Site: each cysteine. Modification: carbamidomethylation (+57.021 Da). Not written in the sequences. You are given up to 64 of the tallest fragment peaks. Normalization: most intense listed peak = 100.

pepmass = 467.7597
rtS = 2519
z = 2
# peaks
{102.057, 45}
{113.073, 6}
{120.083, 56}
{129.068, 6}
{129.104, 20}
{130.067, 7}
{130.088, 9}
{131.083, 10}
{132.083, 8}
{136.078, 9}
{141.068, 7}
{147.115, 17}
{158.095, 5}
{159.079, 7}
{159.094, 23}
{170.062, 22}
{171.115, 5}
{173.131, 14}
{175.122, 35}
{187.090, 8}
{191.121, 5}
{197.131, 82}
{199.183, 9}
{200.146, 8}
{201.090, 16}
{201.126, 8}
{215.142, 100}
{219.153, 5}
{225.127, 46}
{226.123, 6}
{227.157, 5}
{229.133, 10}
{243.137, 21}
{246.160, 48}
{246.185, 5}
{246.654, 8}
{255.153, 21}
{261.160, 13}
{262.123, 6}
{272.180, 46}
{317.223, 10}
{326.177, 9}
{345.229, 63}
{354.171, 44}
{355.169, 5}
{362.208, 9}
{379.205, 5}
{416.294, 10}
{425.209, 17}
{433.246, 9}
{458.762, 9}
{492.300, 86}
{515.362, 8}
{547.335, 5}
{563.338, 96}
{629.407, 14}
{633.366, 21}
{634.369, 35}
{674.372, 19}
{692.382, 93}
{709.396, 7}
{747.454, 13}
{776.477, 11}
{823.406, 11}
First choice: ELEAFVAR [99%]
Modified residues: none
Molecular formula: C42H67N11O13
Precursor mass error: +13.8 ppm
Protein: ABC transporter ATP-binding protein (ykpA, A0A1D2KY73)
Taxon: Brochothrix thermosphacta
Precursor neutral mass: 933.505 Da
Order not fixed by the main ion series: E1-L2
Peak labels: {"102.06": "a1", "120.08": "imm(F)", "158.10": "y1-NH3", "171.12": "int VA", "175.12": "y1", "201.09": "int EA", "215.14": "a2", "225.13": "b2-H2O", "229.13": "y2-NH3", "243.14": "b2", "246.16": "y2", "246.65": "y4²⁺", "345.23": "y3", "354.17": "b3-H2O", "425.21": "b4-H2O", "492.30": "y4", "563.34": "y5", "674.37": "y6-H2O", "692.38": "y6"}
Further peaks fit a co-eluting peptide: GTFNVVAVK (2+), giving y1 147.12, b2 159.08, y2 246.19, y3 317.22, y4 416.29, y5 515.36, y6 629.41, y7 776.48

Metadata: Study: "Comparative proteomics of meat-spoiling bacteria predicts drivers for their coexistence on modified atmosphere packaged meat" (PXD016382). Conditions of this sample: material: bacterial cells; medium: meat simulation medium; time: exponential growth phase. Digestion protease: trypsin. Acquisition details: instrument Q Exactive HF-X, fragmentation HCD.